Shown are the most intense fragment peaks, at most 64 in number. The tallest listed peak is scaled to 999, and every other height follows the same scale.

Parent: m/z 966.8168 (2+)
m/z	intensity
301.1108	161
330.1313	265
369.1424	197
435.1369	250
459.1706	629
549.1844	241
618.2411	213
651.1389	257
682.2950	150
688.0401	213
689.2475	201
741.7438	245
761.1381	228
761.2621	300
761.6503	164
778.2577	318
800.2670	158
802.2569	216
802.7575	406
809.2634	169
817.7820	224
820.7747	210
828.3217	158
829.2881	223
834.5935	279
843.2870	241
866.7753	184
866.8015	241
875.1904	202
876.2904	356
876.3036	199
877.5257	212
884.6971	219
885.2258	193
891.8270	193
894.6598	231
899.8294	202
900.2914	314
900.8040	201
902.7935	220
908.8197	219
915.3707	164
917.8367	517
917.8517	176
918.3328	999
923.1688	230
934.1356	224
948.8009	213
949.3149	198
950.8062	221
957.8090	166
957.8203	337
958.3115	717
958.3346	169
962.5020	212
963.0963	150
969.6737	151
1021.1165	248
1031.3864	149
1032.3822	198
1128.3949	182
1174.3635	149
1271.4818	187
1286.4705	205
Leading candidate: EAEEGEDDRDS(ph)ANGEDD (confidence 98%)
Modified residues: phosphorylation on S11; Formula: C68H102N21O43P; Calculated mass: 1931.6178 Da; Precursor error: +0.6 ppm; Cleavages seen: 8 of 16; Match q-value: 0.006; Species: Homo sapiens
Peak labels: {"918.3328": "p-H3PO4(2+) M+1", "958.3115": "p-NH3(2+)", "459.1706": "b4", "917.8367": "p-H3PO4(2+)", "802.7575": "y14(2+) M+1", "778.2577": "b14(2+)", "900.2914": "b16(2+)", "330.1313": "b3", "435.1369": "y4", "549.1844": "y5", "817.7820": "y15-H3PO4(2+)", "802.2569": "y14(2+)", "1286.4705": "b12-H3PO4", "689.2475": "y7-H3PO4", "885.2258": "y8-NH3", "866.7753": "y15(2+)", "1128.3949": "b10-H2O", "957.8090": "p-H2O(2+)", "1031.3864": "b9"}

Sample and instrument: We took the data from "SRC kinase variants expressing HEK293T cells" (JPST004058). Organism(s): Homo sapiens. Experimental condition: strain: HEK293T; material: cell lysate; extract: TiO2 phosphopeptide enrichment; genotype: GFP only (control). Proteins were cut into peptides with trypsin.